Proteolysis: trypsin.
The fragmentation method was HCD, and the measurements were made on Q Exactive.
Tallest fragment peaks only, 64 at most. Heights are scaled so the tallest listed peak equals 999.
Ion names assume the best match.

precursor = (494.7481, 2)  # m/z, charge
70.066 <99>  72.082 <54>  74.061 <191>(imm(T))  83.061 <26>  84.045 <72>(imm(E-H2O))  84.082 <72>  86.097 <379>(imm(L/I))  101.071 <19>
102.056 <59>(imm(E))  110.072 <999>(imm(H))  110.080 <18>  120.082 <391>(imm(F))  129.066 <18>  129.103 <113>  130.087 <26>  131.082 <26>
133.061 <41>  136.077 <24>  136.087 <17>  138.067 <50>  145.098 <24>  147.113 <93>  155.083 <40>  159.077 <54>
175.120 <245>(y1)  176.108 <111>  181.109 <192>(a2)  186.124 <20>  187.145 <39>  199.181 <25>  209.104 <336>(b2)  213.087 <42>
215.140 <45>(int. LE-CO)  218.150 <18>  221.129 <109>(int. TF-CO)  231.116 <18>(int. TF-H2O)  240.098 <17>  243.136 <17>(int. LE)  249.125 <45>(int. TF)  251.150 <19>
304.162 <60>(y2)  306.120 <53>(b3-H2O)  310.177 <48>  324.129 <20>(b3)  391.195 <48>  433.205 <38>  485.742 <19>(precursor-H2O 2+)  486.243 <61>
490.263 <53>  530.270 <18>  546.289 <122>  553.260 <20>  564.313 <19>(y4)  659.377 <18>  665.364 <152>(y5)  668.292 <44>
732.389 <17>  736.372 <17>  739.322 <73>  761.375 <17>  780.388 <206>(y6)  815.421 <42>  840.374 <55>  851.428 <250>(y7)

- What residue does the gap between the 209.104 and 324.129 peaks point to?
  Between the peaks lies a gap of 115.025, matching aspartate (D), for which the residue mass is 115.027.

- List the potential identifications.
  HADTFLER
Match confidence: 0.99
Next best: -

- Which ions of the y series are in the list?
  y1, y2, y4, y5, y6 and y7.